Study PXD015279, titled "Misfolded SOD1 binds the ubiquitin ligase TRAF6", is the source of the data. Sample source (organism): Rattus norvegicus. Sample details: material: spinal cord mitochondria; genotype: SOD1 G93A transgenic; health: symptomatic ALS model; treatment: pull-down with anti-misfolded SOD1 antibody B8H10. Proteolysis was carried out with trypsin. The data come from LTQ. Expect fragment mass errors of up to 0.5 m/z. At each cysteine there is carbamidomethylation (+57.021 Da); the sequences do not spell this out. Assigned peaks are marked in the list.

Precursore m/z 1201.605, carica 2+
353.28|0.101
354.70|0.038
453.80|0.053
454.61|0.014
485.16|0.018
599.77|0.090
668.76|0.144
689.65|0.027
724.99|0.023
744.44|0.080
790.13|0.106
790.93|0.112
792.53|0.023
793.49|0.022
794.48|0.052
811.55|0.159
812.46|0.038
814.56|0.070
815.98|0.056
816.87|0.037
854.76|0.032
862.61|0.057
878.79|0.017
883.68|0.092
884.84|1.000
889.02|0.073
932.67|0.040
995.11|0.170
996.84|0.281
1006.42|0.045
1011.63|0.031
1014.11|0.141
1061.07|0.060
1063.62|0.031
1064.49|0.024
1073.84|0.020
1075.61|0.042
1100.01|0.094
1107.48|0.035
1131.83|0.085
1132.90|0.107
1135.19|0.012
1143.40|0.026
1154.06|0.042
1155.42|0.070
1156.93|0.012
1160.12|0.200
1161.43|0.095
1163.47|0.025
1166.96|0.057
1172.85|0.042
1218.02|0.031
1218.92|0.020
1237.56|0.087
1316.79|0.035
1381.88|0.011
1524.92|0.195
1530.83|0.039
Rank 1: unassigned
Observed mass: 2401.195 Da